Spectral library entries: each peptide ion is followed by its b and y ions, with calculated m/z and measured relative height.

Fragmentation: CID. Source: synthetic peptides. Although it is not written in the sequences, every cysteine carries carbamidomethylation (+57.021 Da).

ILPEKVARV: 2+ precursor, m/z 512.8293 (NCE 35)
227.1754 : 5 [b2]
345.2245 : 1 [y3]
399.7452 : 100 [y7(2+)]
444.2929 : 3 [y4]
454.2898 : 3 [b8(2+)]
456.2873 : 4 [y8(2+)]
572.3879 : 3 [y5]
798.4832 : 16 [y7]

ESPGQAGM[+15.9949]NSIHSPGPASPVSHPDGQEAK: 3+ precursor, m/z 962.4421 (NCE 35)
532.2725 : 33 [y5]
534.2595 : 4 [y10(2+)]
582.7858 : 30 [y11(2+)]
626.3018 : 15 [y12(2+)]
627.2733 : 4 [b7]
656.7830 : 4 [b13(2+)]
710.3468 : 19 [y14(2+)]
738.8575 : 7 [y15(2+)]
744.3522 : 70 [y7]
787.3839 : 100 [y16(2+)]
817.8650 : 11 [b17(2+)]
830.8999 : 33 [y17(2+)]
861.3810 : 11 [b18(2+)]
881.4112 : 19 [y8]
888.3516 : 7 [b9]
899.4294 : 48 [y18(2+)]
909.9074 : 4 [b19(2+)]
968.4432 : 7 [y9]
1056.5089 : 19 [y21(2+)]
1067.5116 : 4 [y10]
1071.4871 : 22 [b22(2+)]
1120.0134 : 4 [b23(2+)]
1130.0266 : 7 [y22(2+)]
1158.5374 : 56 [y23(2+)]
1164.5643 : 41 [y11]
1177.5270 : 22 [b24(2+)]
1194.0559 : 67 [y24(2+)]
1225.5266 : 7 [b12]
1251.5964 : 15 [y12]
1270.0670 : 4 [b26(2+)]
1286.5958 : 7 [y26(2+)]
1312.5586 : 15 [b13]
1335.1223 : 22 [y27(2+)]
1370.1068 : 7 [b28(2+)]
1573.7605 : 7 [y16]

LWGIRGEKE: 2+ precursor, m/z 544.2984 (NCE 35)
276.1554 : 7 [y2]
300.1707 : 36 [b2]
342.2030 : 2 [b6(2+)]
357.1921 : 7 [b3]
394.7167 : 14 [y7(2+)]
405.1980 : 5 [y3]
406.7243 : 5 [b7(2+)]
462.2195 : 10 [y4]
470.7718 : 35 [b8(2+)]
487.7563 : 60 [y8(2+)]
618.3206 : 6 [y5]
626.3773 : 7 [b5]
683.3987 : 4 [b6]
731.4046 : 6 [y6]
788.4261 : 100 [y7]
812.4413 : 27 [b7]
940.5363 : 12 [b8]
974.5054 : 6 [y8]

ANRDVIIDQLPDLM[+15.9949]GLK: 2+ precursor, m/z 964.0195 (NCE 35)
457.2154 : 5 [b4]
513.2723 : 23 [b9(2+)]
556.2838 : 5 [b5]
577.3378 : 32 [y5]
669.3679 : 9 [b6]
692.3647 : 5 [y6]
732.3963 : 5 [b13(2+)]
782.4519 : 18 [b7]
789.4175 : 32 [y7]
834.4247 : 14 [b15(2+)]
871.4795 : 9 [y15(2+)]
890.9667 : 18 [b16(2+)]
897.4789 : 100 [b8]
902.5016 : 14 [y8]
928.5009 : 14 [y16(2+)]
1025.5375 : 18 [b9]
1030.5602 : 32 [y9]
1138.6215 : 59 [b10]
1145.5870 : 14 [y10]
1235.6743 : 9 [b11]
1258.6711 : 14 [y11]
1350.7012 : 68 [b12]
1371.7552 : 5 [y12]
1463.7853 : 14 [b13]
1470.8236 : 9 [y13]
1610.8207 : 5 [b14]

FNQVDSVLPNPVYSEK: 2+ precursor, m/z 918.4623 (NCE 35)
363.1874 : 2 [y3]
390.1772 : 2 [b3]
489.2456 : 2 [b4]
526.2507 : 4 [y4]
573.3137 : 1 [y10(2+)]
604.2725 : 4 [b5]
625.3192 : 2 [y5]
674.3432 : 1 [y12(2+)]
691.3046 : 1 [b6]
722.3719 : 12 [y6]
723.8774 : 3 [y13(2+)]
787.9067 : 9 [y14(2+)]
790.3730 : 20 [b7]
836.4149 : 5 [y7]
844.9282 : 2 [y15(2+)]
903.4570 : 29 [b8]
933.4677 : 100 [y8]
1000.5098 : 1 [b9]
1046.5516 : 70 [y9]
1114.5527 : 5 [b10]
1145.6201 : 5 [y10]
1232.6521 : 12 [y11]
1310.6740 : 4 [b12]
1347.6791 : 16 [y12]
1446.7474 : 6 [y13]
1473.7373 : 6 [b13]
1689.8119 : 2 [b15]

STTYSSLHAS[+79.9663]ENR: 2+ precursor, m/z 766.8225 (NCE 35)
289.1619 : 32 [y2]
290.1347 : 15 [b3]
397.1531 : 8 [y6(2+)]
418.2045 : 31 [y3]
439.2061 : 3 [b8(2+)]
453.1980 : 9 [b4]
453.6951 : 1 [y7(2+)]
497.2111 : 10 [y8(2+)]
540.2300 : 21 [b5]
540.7271 : 15 [y9(2+)]
558.2239 : 100 [b10(2+)]
585.2028 : 51 [y4]
622.2588 : 19 [y10(2+)]
627.2620 : 10 [b6]
656.2399 : 43 [y5]
672.7827 : 58 [y11(2+)]
679.7667 : 7 [b12(2+)]
723.3065 : 37 [y12(2+)]
740.3461 : 30 [b7]
793.2988 : 76 [y6]
877.4050 : 81 [b8]
906.3829 : 22 [y7]
948.4421 : 49 [b9]
993.4150 : 33 [y8]
1080.4470 : 40 [y9]
1115.4406 : 3 [b10]
1243.5103 : 15 [y10]
1244.4830 : 12 [b11]
1344.5580 : 6 [y11]
1358.5260 : 7 [b12]

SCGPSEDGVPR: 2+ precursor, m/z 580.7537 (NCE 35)
175.1190 : 2 [y1]
248.0699 : 20 [b2]
272.1717 : 52 [y2]
305.0914 : 8 [b3]
336.6692 : 1 [y6(2+)]
371.2401 : 5 [y3]
380.1852 : 1 [y7(2+)]
428.2616 : 20 [y4]
457.2223 : 30 [y9(2+)]
489.1762 : 2 [b5]
537.2377 : 8 [y10(2+)]
543.2885 : 18 [y5]
618.2188 : 6 [b6]
672.3311 : 6 [y6]
733.2457 : 8 [b7]
759.3632 : 5 [y7]
790.2672 : 2 [b8]
856.4159 : 32 [y8]
889.3356 : 30 [b9]
913.4374 : 100 [y9]
986.3884 : 2 [b10]

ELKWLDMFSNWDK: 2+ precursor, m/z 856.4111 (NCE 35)
262.1397 : 3 [y2]
371.2289 : 5 [b3]
448.2191 : 7 [y3]
521.7186 : 6 [y8(2+)]
557.3082 : 20 [b4]
562.2620 : 9 [y4]
632.8052 : 3 [b10(2+)]
649.2940 : 28 [y5]
670.3923 : 18 [b5]
671.3002 : 6 [y10(2+)]
725.8448 : 2 [b11(2+)]
735.3477 : 82 [y11(2+)]
783.3583 : 6 [b12(2+)]
785.4192 : 33 [b6]
791.8898 : 58 [y12(2+)]
796.3624 : 32 [y6]
916.4597 : 6 [b7]
927.4029 : 90 [y7]
1042.4298 : 90 [y8]
1063.5281 : 8 [b8]
1150.5602 : 4 [b9]
1155.5139 : 97 [y9]
1264.6030 : 3 [b10]
1341.5933 : 100 [y10]
1450.6824 : 4 [b11]
1469.6882 : 4 [y11]
1565.7094 : 12 [b12]

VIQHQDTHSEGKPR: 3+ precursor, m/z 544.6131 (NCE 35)
175.1190 : 1 [y1]
213.1598 : 6 [b2]
239.6423 : 6 [b4(2+)]
272.1717 : 4 [y2]
337.1850 : 2 [y6(2+)]
341.2183 : 5 [b3]
400.2667 : 1 [y3]
405.7145 : 7 [y7(2+)]
411.7089 : 1 [b7(2+)]
456.2383 : 100 [y8(2+)]
457.2881 : 14 [y4]
478.2773 : 5 [b4]
480.2383 : 7 [b8(2+)]
513.7518 : 5 [y9(2+)]
523.7543 : 20 [b9(2+)]
577.7811 : 14 [y10(2+)]
586.3307 : 11 [y5]
588.2756 : 5 [b10(2+)]
606.3358 : 7 [b5]
616.7864 : 3 [b11(2+)]
646.3105 : 46 [y11(2+)]
673.3628 : 25 [y6]
680.8339 : 4 [b12(2+)]
710.3398 : 25 [y12(2+)]
721.3628 : 55 [b6]
766.8818 : 2 [y13(2+)]
810.4217 : 2 [y7]
822.4105 : 3 [b7]
911.4694 : 2 [y8]
1026.4963 : 1 [y9]

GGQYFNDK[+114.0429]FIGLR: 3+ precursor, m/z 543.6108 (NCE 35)
175.1190 : 5 [y1]
229.6579 : 6 [y4(2+)]
243.1088 : 12 [b3]
288.2030 : 6 [y2]
303.1921 : 9 [y5(2+)]
345.2245 : 100 [y3]
406.1721 : 13 [b4]
424.2610 : 16 [y6(2+)]
458.3085 : 94 [y4]
481.7745 : 25 [y7(2+)]
512.7278 : 45 [b8(2+)]
553.2405 : 10 [b5]
586.2620 : 39 [b9(2+)]
605.3770 : 74 [y5]
612.3302 : 50 [y9(2+)]
642.8040 : 27 [b10(2+)]
667.2834 : 6 [b6]
671.3148 : 5 [b11(2+)]
693.8619 : 93 [y10(2+)]
727.8568 : 3 [b12(2+)]
757.8912 : 10 [y11(2+)]
782.3104 : 7 [b7]
847.5148 : 2 [y6]
1024.4482 : 7 [b8]
1171.5167 : 4 [b9]

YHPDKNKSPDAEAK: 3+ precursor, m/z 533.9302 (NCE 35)
218.1499 : 4 [y2]
301.1295 : 45 [b2]
418.2296 : 3 [y4]
423.2218 : 2 [y8(2+)]
442.2247 : 5 [b7(2+)]
480.2433 : 3 [y9(2+)]
485.7407 : 3 [b8(2+)]
513.2092 : 3 [b4]
544.2908 : 4 [y10(2+)]
591.7805 : 2 [b10(2+)]
601.8042 : 1 [y11(2+)]
630.3093 : 6 [y6]
641.3042 : 17 [b5]
650.3306 : 100 [y12(2+)]
691.8204 : 10 [b12(2+)]
717.3414 : 6 [y7]
718.8600 : 2 [y13(2+)]
727.3389 : 3 [b13(2+)]

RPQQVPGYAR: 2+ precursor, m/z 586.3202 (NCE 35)
175.1190 : 13 [y1]
246.1561 : 2 [y2]
254.1611 : 69 [b2]
282.1505 : 2 [y5(2+)]
305.1770 : 2 [b5(2+)]
331.6847 : 2 [y6(2+)]
353.7034 : 4 [b6(2+)]
382.2197 : 46 [b3]
395.7140 : 54 [y7(2+)]
409.2194 : 5 [y3]
459.7432 : 22 [y8(2+)]
463.7458 : 10 [b8(2+)]
466.2408 : 11 [y4]
499.2643 : 11 [b9(2+)]
508.2696 : 34 [y9(2+)]
510.2783 : 13 [b4]
563.2936 : 13 [y5]
609.3467 : 12 [b5]
662.3621 : 4 [y6]
706.3995 : 1 [b6]
763.4210 : 2 [b7]
790.4206 : 100 [y7]
918.4792 : 8 [y8]
926.4843 : 2 [b8]
997.5214 : 14 [b9]
1015.5320 : 33 [y9]

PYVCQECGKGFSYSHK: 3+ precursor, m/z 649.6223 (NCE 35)
261.1234 : 12 [b2]
284.1717 : 2 [y2]
360.1918 : 6 [b3]
371.2037 : 2 [y3]
384.6874 : 2 [y6(2+)]
413.1981 : 3 [y7(2+)]
477.2456 : 2 [y8(2+)]
505.7563 : 3 [y9(2+)]
520.2224 : 6 [b4]
534.2671 : 5 [y4]
561.7390 : 4 [b9(2+)]
585.7717 : 24 [y10(2+)]
590.2497 : 5 [b10(2+)]
621.2991 : 12 [y5]
663.7839 : 4 [b11(2+)]
707.2999 : 2 [b12(2+)]
714.3223 : 4 [y12(2+)]
768.3675 : 4 [y6]
777.3236 : 7 [b6]
788.8316 : 1 [b13(2+)]
794.3376 : 45 [y13(2+)]
825.3890 : 12 [y7]
832.3476 : 3 [b14(2+)]
843.8718 : 100 [y14(2+)]
900.8771 : 17 [b15(2+)]
925.4034 : 34 [y15(2+)]
937.3542 : 3 [b7]
1010.5054 : 3 [y9]
1122.4707 : 2 [b9]
1170.5360 : 2 [y10]

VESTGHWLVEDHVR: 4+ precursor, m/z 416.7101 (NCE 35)
229.1183 : 8 [b2]
263.6403 : 2 [y4(2+)]
397.5403 : 1 [y9(3+)]
434.2378 : 1 [y7(2+)]
450.2301 : 3 [y11(3+)]
479.2408 : 100 [y12(3+)]
522.2549 : 12 [y13(3+)]
527.2775 : 3 [y8(2+)]
624.3176 : 2 [y10(2+)]
655.3158 : 1 [y5]